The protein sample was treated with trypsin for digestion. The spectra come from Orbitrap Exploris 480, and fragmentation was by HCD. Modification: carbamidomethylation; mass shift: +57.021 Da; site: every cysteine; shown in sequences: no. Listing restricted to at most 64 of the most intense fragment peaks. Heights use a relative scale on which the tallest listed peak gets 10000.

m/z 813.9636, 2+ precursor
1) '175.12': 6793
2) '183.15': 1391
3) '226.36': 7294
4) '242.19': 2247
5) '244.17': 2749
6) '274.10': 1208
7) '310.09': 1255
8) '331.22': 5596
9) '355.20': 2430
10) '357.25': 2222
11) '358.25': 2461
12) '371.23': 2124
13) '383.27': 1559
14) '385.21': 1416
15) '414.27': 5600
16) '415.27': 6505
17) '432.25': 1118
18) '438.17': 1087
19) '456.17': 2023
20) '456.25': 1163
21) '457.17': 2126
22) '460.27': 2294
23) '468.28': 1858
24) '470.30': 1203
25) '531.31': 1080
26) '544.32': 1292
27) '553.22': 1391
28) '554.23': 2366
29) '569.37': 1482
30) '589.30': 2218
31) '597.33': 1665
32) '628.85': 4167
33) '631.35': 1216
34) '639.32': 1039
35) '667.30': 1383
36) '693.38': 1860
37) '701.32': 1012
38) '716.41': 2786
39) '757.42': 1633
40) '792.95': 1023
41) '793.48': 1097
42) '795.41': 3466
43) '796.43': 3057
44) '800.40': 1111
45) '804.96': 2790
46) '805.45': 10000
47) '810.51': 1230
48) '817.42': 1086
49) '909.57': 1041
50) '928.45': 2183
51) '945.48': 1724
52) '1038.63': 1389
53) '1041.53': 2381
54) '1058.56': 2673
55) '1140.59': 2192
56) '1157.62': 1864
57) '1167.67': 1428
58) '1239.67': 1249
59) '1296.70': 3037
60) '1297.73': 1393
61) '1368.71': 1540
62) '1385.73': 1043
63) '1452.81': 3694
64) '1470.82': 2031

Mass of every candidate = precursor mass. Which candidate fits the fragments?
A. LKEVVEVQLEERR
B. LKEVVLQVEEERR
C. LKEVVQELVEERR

Option B: LKEVVLQVEEERR. The b and y ion matches total 18 for A, 22 for B and 18 for C.

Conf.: 99%
Explained peaks: 175.12 = y1; 331.22 = y2; 460.27 = y3; 589.30 = y4; 817.42 = y6; 945.48 = y7; 1058.56 = y8; 1157.62 = y9; 628.85 = y10(2+); 1385.73 = y11; 693.38 = y11(2+); 757.42 = y12(2+); 242.19 = b2; 371.23 = b3; 470.30 = b4; 569.37 = b5; 810.51 = b7; 909.57 = b8; 1038.63 = b9; 1167.67 = b10; 1296.70 = b11; 1452.81 = b12; 701.32 = y5-NH3; 800.40 = y6-NH3; 928.45 = y7-NH3; 1041.53 = y8-NH3; 1140.59 = y9-NH3; 1239.67 = y10-NH3; 1368.71 = y11-NH3; 793.48 = b7-NH3; 804.96 = prec-H2O(2+); 805.45 = prec-NH3(2+)